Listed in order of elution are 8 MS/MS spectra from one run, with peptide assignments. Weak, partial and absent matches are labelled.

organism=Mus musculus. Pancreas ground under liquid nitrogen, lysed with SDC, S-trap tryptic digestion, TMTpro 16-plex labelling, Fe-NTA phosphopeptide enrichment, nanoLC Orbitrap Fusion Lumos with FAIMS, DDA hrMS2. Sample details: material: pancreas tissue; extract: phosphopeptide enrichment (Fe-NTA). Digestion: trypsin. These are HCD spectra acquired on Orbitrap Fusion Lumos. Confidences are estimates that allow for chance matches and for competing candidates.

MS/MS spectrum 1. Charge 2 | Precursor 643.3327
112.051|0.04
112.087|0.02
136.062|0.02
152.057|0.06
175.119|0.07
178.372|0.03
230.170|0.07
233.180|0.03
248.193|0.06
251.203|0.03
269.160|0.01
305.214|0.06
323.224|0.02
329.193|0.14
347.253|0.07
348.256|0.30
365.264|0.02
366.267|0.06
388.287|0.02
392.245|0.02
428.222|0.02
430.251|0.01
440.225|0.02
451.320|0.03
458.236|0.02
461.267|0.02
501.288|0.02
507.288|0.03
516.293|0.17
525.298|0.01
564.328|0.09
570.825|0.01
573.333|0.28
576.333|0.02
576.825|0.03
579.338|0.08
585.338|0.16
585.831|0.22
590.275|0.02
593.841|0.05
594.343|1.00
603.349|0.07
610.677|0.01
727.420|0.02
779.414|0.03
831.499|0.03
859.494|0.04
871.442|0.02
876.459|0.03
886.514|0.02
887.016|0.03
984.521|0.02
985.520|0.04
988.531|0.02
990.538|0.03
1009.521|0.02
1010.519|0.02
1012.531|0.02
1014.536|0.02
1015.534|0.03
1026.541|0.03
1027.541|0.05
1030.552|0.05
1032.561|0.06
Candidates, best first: {"(tmtpro)-SS(ph)LREPGR": "95%", "(tmtpro)-S(ph)SLREPGR": "5%"}
Peak annotations (first sequence): 594.343: precursor-H3PO4++, 329.193: y3, 175.119: y1, 305.214: cleaved tag, 859.494: b5-H3PO4, 507.288: b7-H3PO4++, 461.267: b2-H3PO4, 458.236: y4, 392.245: b1, 440.225: y4-H2O, 727.420: y6, 112.087: R-NH3 immonium, 430.251: b5-H3PO4++

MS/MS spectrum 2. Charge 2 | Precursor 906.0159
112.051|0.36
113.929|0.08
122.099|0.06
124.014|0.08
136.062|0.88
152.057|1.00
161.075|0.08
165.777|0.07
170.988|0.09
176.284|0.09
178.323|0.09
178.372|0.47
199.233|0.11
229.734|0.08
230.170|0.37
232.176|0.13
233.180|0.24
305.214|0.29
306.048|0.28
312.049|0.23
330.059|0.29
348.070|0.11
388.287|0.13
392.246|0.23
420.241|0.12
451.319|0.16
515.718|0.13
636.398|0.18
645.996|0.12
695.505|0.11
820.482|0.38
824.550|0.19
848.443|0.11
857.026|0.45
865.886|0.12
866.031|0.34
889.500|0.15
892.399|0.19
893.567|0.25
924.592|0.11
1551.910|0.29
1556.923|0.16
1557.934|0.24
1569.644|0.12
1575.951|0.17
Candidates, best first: {"(tmtpro)-SK(tmtpro)S(ph)PSGQK(tmtpro)": "98%"}
Peak annotations: 857.026: precursor-H3PO4++, 820.482: y5, 305.214: cleaved tag, 893.567: b3-H3PO4, 392.246: b1, 824.550: b2, 636.398: y3, 451.319: y1, 889.500: y6-H3PO4

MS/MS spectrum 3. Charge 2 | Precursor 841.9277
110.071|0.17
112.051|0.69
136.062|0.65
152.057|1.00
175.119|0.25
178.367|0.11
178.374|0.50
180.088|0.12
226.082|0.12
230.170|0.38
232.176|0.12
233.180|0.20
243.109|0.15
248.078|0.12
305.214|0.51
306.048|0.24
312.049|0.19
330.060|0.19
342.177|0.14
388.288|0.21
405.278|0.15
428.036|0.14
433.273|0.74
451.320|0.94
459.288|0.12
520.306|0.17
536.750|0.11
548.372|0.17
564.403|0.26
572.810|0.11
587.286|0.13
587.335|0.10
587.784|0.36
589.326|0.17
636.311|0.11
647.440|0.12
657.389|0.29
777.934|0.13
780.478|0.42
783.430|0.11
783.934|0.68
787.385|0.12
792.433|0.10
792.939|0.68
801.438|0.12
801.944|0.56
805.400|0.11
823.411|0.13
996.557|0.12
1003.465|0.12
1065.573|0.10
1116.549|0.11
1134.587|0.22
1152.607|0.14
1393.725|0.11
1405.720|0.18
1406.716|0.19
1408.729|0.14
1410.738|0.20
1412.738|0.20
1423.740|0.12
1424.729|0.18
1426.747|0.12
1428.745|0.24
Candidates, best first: {"(tmtpro)-QSS(ph)TDSELK(tmtpro)": "95%"}
Peak annotations: 451.320: y1, 433.273: b1, 792.939: precursor-H3PO4++, 305.214: cleaved tag, 780.478: y4, 564.403: y2, 520.306: b2, 589.326: b3-H3PO4, 405.278: a1, 1152.607: y8-H3PO4, 996.557: y6, 805.400: b5-H3PO4, 1065.573: y7-H3PO4

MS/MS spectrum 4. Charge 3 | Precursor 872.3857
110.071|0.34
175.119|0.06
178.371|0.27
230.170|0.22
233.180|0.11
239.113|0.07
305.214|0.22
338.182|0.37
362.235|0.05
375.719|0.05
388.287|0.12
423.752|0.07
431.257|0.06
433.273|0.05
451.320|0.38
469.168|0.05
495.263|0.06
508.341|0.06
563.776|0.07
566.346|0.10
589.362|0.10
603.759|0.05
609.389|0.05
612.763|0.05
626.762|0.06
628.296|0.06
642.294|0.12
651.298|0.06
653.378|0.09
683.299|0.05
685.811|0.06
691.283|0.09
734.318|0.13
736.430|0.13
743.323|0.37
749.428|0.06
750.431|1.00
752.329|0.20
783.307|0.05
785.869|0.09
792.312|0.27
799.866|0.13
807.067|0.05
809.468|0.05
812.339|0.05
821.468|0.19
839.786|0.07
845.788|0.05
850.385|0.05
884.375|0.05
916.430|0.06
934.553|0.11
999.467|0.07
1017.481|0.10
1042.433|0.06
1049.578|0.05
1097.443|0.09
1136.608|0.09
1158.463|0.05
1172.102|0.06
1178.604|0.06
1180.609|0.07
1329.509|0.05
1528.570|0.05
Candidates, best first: {"(tmtpro)-GS(ph)ETGS(ph)ETHESDLAPSDK(tmtpro)": "30%", "(tmtpro)-GS(ph)ET(ph)GSETHESDLAPSDK(tmtpro)": "25%", "(tmtpro)-GS(ph)ETGSET(ph)HESDLAPSDK(tmtpro)": "25%", "(tmtpro)-GSET(ph)GSET(ph)HESDLAPSDK(tmtpro)": "5%"}
Peak annotations (first sequence): 750.431: y4, 451.320: y1, 110.071: H immonium, 792.312: b12-H3PO4++, 305.214: cleaved tag, 821.468: y5, 934.553: y6, 566.346: y2, 691.283: b10-H3PO4++, 653.378: y3, 1136.608: y8, 626.762: b9-H3PO4++, 431.257: b2-H3PO4, 362.235: b1, 1049.578: y7, 469.168: internal HESD, 884.375: b14-H3PO4++, 375.719: y4++

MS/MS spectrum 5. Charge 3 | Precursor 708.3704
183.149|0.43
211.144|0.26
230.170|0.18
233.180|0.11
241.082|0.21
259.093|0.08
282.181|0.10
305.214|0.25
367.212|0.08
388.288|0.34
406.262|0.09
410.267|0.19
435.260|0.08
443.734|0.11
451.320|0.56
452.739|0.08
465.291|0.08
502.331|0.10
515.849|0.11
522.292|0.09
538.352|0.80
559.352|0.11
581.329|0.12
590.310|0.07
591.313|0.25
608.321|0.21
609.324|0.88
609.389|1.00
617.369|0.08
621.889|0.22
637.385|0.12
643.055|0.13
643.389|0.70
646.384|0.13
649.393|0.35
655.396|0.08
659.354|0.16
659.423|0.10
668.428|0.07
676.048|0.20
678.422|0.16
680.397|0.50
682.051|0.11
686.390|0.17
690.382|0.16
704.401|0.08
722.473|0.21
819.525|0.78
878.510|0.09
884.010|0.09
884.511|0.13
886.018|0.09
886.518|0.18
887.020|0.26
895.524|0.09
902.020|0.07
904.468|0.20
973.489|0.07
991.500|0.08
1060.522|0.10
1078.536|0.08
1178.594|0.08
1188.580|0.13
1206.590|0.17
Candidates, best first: {"(ac)-SESGS(ph)K(tmtpro)SSQPLASK(tmtpro)": "50%", "(ac)-SES(ph)GSK(tmtpro)SSQPLASK(tmtpro)": "30%"}
Peak annotations (first sequence): 609.389: y3, 538.352: y2, 819.525: y5, 451.320: y1, 305.214: cleaved tag, 722.473: y4, 241.082: b2-H2O, 904.468: b6-H3PO4, 410.267: y5++, 1206.590: b9-H3PO4, 884.511: y12-H3PO4++ iso1, 282.181: internal PLA, 884.010: y12-H3PO4++, 1078.536: b8-H3PO4, 465.291: y6-H2O++, 991.500: b7-H3PO4, 452.739: b6-H3PO4++, 259.093: b2

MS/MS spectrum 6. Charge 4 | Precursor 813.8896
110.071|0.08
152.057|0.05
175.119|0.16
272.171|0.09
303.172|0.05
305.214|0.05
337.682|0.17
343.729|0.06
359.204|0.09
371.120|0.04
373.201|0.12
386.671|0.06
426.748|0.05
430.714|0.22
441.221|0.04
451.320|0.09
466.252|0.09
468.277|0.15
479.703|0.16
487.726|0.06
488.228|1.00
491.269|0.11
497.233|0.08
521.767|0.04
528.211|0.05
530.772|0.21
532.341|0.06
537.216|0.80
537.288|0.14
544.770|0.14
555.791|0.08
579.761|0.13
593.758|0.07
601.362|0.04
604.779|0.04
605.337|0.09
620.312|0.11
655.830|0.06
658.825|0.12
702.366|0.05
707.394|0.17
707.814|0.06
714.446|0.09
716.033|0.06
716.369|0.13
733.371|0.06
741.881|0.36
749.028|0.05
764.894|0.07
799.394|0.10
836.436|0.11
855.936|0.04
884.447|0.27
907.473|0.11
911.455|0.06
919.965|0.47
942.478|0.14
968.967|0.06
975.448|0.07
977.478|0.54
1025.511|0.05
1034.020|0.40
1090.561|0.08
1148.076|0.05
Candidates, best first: {"(tmtpro)-YHS(ph)ADDILDAGLDQQQRPQYIHER": "99%"}
Peak annotations: 488.228: b6-H3PO4++, 537.216: b6++, 977.478: y16++, 919.965: y15++, 1034.020: y17++, 741.881: y11++, 884.447: y14++, 430.714: b5-H3PO4++, 337.682: b3-H3PO4++, 479.703: b5++, 175.119: y1, 468.277: b1, 942.478: y7, 544.770: b7-H3PO4++, 658.825: b9-H3PO4++, 373.201: b4-H3PO4++, 799.394: y12++, 605.337: b2, 1090.561: y18++, 110.071: H immonium, 975.448: b6-H3PO4, 593.758: b7++, 733.371: y11-NH3++, 968.967: y16-NH3++, 386.671: b3++, 707.814: b9++, 911.455: y15-NH3++, 305.214: cleaved tag, 1148.076: y19++, 528.211: b6-H2O++, 1025.511: y17-NH3++, 303.172: b2++, 855.936: y13++, 441.221: y3

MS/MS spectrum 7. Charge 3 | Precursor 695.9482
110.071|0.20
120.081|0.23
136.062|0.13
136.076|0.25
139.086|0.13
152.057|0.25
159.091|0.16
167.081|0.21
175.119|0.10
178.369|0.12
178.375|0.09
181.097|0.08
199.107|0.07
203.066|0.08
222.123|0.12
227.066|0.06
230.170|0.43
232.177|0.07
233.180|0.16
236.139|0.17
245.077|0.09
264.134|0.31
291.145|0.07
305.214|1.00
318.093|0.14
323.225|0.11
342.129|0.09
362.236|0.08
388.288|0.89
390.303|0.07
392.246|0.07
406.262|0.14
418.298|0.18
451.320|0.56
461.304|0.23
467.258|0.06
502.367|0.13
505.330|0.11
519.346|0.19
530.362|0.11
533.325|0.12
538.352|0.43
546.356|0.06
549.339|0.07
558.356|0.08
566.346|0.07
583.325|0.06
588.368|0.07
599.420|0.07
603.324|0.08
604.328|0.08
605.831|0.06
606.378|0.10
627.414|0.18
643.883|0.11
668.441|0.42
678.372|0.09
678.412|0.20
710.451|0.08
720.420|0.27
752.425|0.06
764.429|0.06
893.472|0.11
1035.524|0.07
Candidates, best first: {"(tmtpro)-TLSNAEDYLDDEDS(ph)D": "65%", "(tmtpro)-TLSNAEDY(ph)LDDEDSD": "25%"}
Peak annotations (first sequence): 305.214: cleaved tag, 720.420: b4, 136.076: Y immonium, 519.346: b2, 318.093: y3-H3PO4, 406.262: b1, 606.378: b3, 203.066: y2-H3PO4, 1035.524: b7, 588.368: b3-H2O

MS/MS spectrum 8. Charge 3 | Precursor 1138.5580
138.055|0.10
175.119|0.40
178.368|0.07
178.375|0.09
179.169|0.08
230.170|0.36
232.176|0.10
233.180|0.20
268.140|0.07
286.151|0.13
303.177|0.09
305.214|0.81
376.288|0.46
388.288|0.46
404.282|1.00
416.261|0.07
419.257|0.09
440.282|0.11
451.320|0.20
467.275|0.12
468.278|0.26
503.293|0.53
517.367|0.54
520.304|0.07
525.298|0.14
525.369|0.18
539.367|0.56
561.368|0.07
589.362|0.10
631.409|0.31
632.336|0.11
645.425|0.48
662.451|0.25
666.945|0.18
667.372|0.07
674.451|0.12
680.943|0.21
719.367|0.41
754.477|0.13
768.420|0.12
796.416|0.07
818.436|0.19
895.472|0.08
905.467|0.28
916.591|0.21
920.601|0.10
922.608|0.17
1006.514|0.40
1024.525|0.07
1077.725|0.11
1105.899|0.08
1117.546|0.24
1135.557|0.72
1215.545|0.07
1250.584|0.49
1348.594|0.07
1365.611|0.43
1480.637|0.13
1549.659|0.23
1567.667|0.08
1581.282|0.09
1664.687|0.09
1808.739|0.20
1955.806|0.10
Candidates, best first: {"(tmtpro)-VLQK(tmtpro)PSVFGSDS(ph)DDDETSVSESLQR": "85%", "(tmtpro)-VLQK(tmtpro)PSVFGS(ph)DSDDDETSVSESLQR": "15%"}
Peak annotations (first sequence): 404.282: b1, 305.214: cleaved tag, 1135.557: y10, 539.367: b4++, 517.367: b2, 503.293: y4, 1250.584: y11, 645.425: b3, 376.288: a1, 1365.611: y12, 719.367: y6, 175.119: y1, 1006.514: y9, 631.409: b6++, 905.467: y8, 1117.546: y10-H2O, 1549.659: y14-H3PO4, 680.943: b7++, 1808.739: y17-H3PO4, 818.436: y7, 754.477: b8++, 286.151: y2-NH3, 1480.637: y13, 674.451: internal LQK(tmtpro), 1077.725: b4, 632.336: y5, 1955.806: y18-H3PO4, 1664.687: y15-H3PO4, 303.177: y2, 1105.899: precursor-H3PO4+++, 416.261: y3, 1348.594: y12-NH3, 561.368: internal QK(tmtpro)